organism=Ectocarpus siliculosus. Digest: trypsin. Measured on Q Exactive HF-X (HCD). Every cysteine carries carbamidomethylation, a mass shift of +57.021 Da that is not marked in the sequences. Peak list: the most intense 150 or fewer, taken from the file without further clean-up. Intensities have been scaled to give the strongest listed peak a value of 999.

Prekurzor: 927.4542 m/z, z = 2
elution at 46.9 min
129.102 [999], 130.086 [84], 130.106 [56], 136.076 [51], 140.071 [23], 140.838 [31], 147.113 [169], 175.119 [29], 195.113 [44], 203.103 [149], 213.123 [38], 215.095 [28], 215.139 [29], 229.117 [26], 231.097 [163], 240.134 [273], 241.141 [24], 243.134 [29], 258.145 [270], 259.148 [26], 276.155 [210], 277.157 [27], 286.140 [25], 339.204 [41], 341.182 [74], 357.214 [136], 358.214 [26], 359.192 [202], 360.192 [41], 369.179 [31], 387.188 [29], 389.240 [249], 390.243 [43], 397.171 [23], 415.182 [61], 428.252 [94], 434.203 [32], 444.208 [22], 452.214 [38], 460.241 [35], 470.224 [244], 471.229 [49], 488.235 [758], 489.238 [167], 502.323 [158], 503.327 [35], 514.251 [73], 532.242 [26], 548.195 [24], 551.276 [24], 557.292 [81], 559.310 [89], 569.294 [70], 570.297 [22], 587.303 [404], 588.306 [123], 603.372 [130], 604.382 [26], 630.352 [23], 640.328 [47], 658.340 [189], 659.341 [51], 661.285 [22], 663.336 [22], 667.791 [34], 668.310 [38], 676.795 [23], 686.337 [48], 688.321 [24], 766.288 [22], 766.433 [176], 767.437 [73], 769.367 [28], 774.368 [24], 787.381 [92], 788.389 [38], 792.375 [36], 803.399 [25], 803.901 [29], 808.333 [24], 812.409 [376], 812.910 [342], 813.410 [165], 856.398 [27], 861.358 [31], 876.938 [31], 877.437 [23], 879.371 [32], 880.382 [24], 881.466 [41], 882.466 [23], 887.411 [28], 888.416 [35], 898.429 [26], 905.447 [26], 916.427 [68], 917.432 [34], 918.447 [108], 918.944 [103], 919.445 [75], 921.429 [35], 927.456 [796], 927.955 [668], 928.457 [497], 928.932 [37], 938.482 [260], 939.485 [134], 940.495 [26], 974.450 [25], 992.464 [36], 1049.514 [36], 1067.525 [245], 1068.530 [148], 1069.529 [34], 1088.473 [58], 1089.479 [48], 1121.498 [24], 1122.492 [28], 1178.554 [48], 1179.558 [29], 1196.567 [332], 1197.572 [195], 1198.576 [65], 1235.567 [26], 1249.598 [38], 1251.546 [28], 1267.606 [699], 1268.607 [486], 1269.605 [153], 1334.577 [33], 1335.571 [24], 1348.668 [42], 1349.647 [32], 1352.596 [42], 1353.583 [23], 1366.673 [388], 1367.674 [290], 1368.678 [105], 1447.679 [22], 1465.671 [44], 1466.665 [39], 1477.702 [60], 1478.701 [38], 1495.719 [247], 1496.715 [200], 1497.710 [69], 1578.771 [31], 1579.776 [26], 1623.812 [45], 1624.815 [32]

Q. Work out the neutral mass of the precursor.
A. Subtract 1.00728 from the m/z and multiply the result by 2: 1852.894 Da.

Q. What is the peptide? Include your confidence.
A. {"TEKEVAEEGDYTLLEK": "99%"}

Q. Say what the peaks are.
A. 129.102 y1-H2O; 130.086 y1-NH3; 130.106 y1-H2O M+1; 136.076 immonium Y; 147.113 y1; 203.103 a2; 215.139 int. TL; 229.117 int. EV; 231.097 b2; 243.134 int. LE; 258.145 y2-H2O; 259.148 y2-H2O M+1; 276.155 y2; 277.157 y2 M+1; 339.204 int. KEV-H2O; 341.182 b3-H2O; 357.214 int. KEV; 358.214 int. KEV M+1; 359.192 b3; 360.192 b3 M+1; 369.179 int. EKE-H2O; 387.188 int. EKE; 389.240 y3; 390.243 y3 M+1; 428.252 int. KEVA; 460.241 a4; 470.224 b4-H2O; 471.229 b4-H2O M+1; 488.235 b4; 489.238 b4 M+1; 502.323 y4; 503.327 y4 M+1; 559.310 a5; 569.294 b5-H2O; 570.297 b5-H2O M+1; 587.303 b5; 588.306 b5 M+1; 603.372 y5; 640.328 b6-H2O; 658.340 b6; 659.341 b6 M+1; 667.791 b12-H2O++; 676.795 b12++; 766.433 y6; 767.437 y6 M+1; 769.367 b7-H2O; 787.381 b7; 788.389 b7 M+1; 803.399 y14-H2O++; 803.901 y14-NH3++; 812.409 y14++; 812.910 y14++ M+1; 813.410 y14++ M+2; 876.938 y15++; 877.437 y15++ M+1; 881.466 y7; 882.466 y7 M+1; 916.427 b8; 917.432 b8 M+1; 918.447 precursor-H2O++; 918.944 precursor-H2O++ M+1; 919.445 precursor-H2O++ M+2; 927.456 precursor++; 927.955 precursor++ M+1; 928.457 precursor++ M+2; 938.482 y8; 939.485 y8 M+1; 940.495 y8 M+2; 1049.514 y9-H2O; 1067.525 y9; 1068.530 y9 M+1; 1069.529 y9 M+2; 1088.473 b10; 1089.479 b10 M+1; 1178.554 y10-H2O; 1179.558 y10-H2O M+1; 1196.567 y10; 1197.572 y10 M+1; 1198.576 y10 M+2; 1249.598 y11-H2O; 1251.546 b11; 1267.606 y11; 1268.607 y11 M+1; 1269.605 y11 M+2; 1334.577 b12-H2O; 1335.571 b12-H2O M+1; 1348.668 y12-H2O; 1349.647 y12-NH3; 1352.596 b12; 1366.673 y12; 1367.674 y12 M+1; 1368.678 y12 M+2; 1465.671 b13; 1466.665 b13 M+1; 1477.702 y13-H2O; 1478.701 y13-H2O M+1; 1495.719 y13; 1496.715 y13 M+1; 1497.710 y13 M+2; 1623.812 y14; 1624.815 y14 M+1

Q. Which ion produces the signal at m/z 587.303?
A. m/z 587.303 is labelled b5, which refers to the first 5 residues (TEKEV), charge 1+.

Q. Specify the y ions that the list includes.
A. y1, y2, y3, y4, y5, y6, y7, y8, y9, y10, y11, y12, y13, y14 and y15.

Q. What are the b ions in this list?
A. b2, b3, b4, b5, b6, b7, b8, b10, b11, b12 and b13.

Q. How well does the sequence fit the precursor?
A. We calculate m/z 927.4544, so the error is -0.2 ppm.